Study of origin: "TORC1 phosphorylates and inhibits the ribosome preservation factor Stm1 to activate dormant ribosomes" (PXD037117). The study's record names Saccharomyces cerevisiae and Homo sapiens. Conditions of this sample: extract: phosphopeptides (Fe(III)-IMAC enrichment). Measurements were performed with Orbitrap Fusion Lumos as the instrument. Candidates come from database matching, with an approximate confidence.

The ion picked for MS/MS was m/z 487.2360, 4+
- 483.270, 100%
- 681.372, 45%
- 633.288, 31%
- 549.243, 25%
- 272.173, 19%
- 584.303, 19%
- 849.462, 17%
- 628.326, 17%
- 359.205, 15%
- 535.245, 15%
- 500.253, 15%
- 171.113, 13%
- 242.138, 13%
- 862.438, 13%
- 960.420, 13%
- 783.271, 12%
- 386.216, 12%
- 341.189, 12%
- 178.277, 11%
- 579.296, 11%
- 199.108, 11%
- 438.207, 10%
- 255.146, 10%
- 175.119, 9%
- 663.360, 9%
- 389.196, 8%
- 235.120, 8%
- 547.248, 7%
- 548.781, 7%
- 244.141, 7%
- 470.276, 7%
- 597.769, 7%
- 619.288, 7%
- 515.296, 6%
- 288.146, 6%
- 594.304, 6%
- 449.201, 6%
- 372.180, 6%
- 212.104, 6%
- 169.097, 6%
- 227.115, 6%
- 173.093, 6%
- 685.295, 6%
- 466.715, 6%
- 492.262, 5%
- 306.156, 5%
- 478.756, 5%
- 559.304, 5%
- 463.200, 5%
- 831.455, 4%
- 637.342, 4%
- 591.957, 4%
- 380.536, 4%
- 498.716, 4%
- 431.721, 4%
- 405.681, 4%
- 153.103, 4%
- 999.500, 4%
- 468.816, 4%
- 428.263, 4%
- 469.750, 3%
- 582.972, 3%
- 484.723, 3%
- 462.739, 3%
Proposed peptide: TAMRVS[+79.9663]PHHPAPTPNPR
Match confidence: very strong, 99%
Chemical formula: C80H129N28O25PS | Calculated monoisotopic mass: 1944.9142 Da | Precursor error: +0.4 ppm | Share of listed intensity explained: 68% | Backbone bonds with an ion: 10 of 16 | Neutral mass: 1944.915 Da
Identified fragments:
mz,ion
169.097,internal PA
171.113,internal PT-CO
173.093,b(2)
175.119,y(1)
199.108,internal PT
212.104,internal PN
235.120,internal PH
242.138,y(4)++
255.146,y(2)-NH3
272.173,y(2)
288.146,internal MR
306.156,internal HPA
341.189,y(6)++
372.180,internal PHH
386.216,y(3)
431.721,b(8)-H3PO4++
462.739,prec-H3PO4++++
483.270,y(4)
500.253,b(9)-H3PO4++
548.781,b(10)-H3PO4++
549.243,b(9)++
559.304,b(5)
591.957,y(15)+++
597.769,b(10)++
628.326,b(6)-H3PO4
633.288,b(11)++
663.360,y(6)-H2O
681.372,y(6)
831.455,y(8)-H2O
849.462,y(8)
862.438,b(8)-H3PO4
960.420,b(8)
999.500,b(9)-H3PO4